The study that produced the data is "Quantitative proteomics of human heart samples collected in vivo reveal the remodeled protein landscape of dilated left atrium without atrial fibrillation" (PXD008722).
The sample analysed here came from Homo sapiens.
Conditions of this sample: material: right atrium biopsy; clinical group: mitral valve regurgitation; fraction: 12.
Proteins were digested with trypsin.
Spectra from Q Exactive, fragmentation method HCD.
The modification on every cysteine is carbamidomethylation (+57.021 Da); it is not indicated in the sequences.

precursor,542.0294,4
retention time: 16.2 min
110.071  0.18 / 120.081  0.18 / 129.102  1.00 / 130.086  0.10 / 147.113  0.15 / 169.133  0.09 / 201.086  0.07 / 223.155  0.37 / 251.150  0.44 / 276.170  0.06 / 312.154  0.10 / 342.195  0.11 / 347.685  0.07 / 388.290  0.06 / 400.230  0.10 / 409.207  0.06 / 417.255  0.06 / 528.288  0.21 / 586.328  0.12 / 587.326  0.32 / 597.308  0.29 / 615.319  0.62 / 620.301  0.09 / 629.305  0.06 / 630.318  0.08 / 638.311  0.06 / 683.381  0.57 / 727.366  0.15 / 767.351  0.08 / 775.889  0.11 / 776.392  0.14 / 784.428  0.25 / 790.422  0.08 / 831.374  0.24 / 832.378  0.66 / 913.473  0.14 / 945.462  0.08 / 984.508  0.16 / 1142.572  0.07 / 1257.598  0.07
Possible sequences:
1. TRAAQSPPVDSAAETPPREGK [99%]
Modified residues: none
Formula: C90H149N29O33
Precursor mass error: +0.6 ppm
Explained intensity: 66%
Order taken from the database: T1-A4, P8-V9, S11-A12, P17-G20
Peak annotations: 147.113: y1, 586.328: y5, 683.381: y6, 342.195: y6²⁺, 784.428: y7, 913.473: y8, 984.508: y9, 1142.572: y11, 1257.598: y12, 629.305: y12²⁺, 727.366: y14²⁺, 775.889: y15²⁺, 400.230: b4, 528.288: b5, 615.319: b6, 129.102: y1-H2O, 130.086: y1-NH3, 620.301: y12-H2O²⁺, 945.462: y19-H2O²⁺, 597.308: b6-H2O, 347.685: b7-H2O²⁺, 587.326: a6, 201.086: int(AE), 312.154: int(PVD), 409.207: int(PPVD), 776.392: y15²⁺ M+1